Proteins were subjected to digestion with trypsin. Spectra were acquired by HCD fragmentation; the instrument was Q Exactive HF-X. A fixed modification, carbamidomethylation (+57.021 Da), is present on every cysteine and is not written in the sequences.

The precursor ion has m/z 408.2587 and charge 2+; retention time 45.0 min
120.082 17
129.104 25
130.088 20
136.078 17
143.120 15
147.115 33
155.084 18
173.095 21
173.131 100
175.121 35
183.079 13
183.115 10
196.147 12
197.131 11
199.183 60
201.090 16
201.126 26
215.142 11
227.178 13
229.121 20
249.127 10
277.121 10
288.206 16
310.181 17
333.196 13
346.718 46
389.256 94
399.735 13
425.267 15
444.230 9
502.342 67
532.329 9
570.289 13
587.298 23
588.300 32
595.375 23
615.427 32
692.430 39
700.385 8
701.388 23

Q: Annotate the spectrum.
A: 175.12 y1 | 288.21 y2 | 389.26 y3 | 502.34 y4 | 615.43 y5 | 201.09 b2 | 183.08 b2-H2O | 173.10 a2

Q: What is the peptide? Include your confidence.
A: EALLTIR
Confidence: very high
Could also be: none